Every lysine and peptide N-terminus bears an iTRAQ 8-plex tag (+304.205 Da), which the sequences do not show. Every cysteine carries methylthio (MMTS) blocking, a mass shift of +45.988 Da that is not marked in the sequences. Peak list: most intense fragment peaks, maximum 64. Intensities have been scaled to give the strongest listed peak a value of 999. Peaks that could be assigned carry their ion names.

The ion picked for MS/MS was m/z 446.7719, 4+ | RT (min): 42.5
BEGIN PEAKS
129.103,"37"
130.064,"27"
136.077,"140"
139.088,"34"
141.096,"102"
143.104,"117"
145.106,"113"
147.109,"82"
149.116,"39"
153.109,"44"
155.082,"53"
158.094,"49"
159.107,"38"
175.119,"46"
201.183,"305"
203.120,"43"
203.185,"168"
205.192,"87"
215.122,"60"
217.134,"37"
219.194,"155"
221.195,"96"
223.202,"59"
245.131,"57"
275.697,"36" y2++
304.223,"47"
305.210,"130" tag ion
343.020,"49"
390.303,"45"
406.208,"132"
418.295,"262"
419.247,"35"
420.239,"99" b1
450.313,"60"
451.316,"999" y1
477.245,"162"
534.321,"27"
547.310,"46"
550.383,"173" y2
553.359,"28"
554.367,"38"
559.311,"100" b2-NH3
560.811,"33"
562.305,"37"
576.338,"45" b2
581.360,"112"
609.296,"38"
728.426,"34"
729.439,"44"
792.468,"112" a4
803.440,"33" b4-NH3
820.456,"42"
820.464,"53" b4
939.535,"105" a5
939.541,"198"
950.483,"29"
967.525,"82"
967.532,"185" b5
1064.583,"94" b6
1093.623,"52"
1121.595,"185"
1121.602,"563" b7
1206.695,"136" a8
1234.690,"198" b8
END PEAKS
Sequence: DRPFFPGLVK (confidence 99%)
Formula: C71[13C]14H134N20[15N]2O19
Share of listed intensity explained: 45%
Cleavages seen: 8 of 9
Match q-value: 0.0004
Neutral mass: 1783.058 Da
Residues the ladder does not order: P3-F4

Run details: The sample was taken from Homo sapiens. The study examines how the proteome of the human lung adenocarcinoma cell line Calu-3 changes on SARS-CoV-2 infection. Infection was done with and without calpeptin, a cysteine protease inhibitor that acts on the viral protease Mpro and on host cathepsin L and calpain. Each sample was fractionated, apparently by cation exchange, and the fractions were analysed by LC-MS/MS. Sample details: strain: Calu-3; material: cells. The digest was prepared with trypsin. Mass spectrometer used: TripleTOF 5600.